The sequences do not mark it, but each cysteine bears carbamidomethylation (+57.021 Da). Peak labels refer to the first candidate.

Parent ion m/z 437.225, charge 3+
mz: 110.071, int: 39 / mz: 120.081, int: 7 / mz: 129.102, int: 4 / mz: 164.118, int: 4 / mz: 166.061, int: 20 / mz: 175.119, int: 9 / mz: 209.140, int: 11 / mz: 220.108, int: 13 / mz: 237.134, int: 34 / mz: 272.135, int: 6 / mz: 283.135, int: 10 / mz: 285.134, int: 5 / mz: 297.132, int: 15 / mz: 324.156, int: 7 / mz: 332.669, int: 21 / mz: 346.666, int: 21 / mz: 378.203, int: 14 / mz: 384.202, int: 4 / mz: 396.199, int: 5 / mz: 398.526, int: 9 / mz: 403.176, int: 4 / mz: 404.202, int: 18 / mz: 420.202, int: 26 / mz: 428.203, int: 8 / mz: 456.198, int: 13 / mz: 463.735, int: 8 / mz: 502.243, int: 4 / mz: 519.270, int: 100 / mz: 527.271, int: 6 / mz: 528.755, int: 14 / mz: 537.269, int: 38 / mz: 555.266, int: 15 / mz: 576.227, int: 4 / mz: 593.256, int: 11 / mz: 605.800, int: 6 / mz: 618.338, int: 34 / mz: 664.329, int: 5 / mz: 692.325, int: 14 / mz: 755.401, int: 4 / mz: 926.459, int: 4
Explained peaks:
ion	m/z
y1 +R	175.119
y3 +MN	420.202
y4 +V	519.270
y5 +V	618.338
y6 +H	755.401
y6 2+	378.203
y8 +GN	926.459
y8 2+	463.735
y9 2+ +F	537.269
y10 2+ +H	605.800
y10 3+	404.202
b2 +VH	237.134
b3 +F	384.202
b5 +GN	555.266
b6 +H	692.325
b6 2+	346.666
b7 2+ +V	396.199
y2-NH3	272.135
y3-NH3	403.176
y4-NH3	502.243
y9-NH3 2+	528.755
a2	209.140
a5	527.271
a6	664.329
int. HF	285.134
int. HFGN	456.198
H immonium	110.071
F immonium	120.081
Candidate peptides:
  VHFGNHVVMNR, high
PTMs: none; Monoisotopic mass: 1308.6510 Da; Explained intensity: 79%; Backbone bonds with an ion: 8 of 10; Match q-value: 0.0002; Measured neutral mass: 1308.653 Da; Stretches of unproven order: G4-N5, M9-N10

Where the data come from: Experimental condition: run type: standard; material: synthetic tryptic peptide pool. For these measurements the instrument was Orbitrap Fusion ETD and fragmentation was done by HCD. The peptides are synthetic standards.